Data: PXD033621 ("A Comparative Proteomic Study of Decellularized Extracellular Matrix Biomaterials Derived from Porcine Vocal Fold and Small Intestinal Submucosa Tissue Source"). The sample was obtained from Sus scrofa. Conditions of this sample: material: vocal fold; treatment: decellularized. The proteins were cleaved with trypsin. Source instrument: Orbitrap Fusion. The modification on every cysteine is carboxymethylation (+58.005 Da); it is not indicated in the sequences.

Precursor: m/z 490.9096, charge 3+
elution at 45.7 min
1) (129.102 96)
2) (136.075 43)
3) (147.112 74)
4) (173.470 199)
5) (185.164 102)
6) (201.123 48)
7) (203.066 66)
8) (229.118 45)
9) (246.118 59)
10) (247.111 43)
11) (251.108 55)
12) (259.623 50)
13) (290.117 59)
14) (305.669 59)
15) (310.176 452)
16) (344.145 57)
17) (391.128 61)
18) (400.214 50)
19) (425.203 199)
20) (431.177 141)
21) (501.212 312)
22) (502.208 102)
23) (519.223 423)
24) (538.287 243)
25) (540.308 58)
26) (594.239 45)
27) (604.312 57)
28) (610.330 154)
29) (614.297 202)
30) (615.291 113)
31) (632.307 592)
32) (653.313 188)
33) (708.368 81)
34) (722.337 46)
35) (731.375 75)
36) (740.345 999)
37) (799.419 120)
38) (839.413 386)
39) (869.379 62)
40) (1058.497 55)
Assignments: 129.102 [y1-18]; 136.075 [Imm-Y]; 147.112 [y1]; 201.123 [int. DI-28]; 203.066 [int. SD]; 229.118 [int. DI]; 251.108 [b4-18^2]; 290.117 [b2]; 310.176 [y2]; 344.145 [int. DID]; 391.128 [int. CQT]; 425.203 [y3]; 431.177 [int. SDID]; 501.212 [b4-18]; 519.223 [b4]; 538.287 [y4]; 604.312 [a5]; 614.297 [b5-18]; 632.307 [b5]; 653.313 [y5]; 722.337 [y6-18]; 731.375 [b6]; 740.345 [y6]; 839.413 [y7]
Best hit: KCQTLVSDIDYK
Reliability: very strong, 99%
Modified residues: only the fixed ones
Precursor error: -0.2 ppm
Matched intensity: 78%
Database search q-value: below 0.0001
Residues whose order the peaks leave open: K1-C2, Q3-T4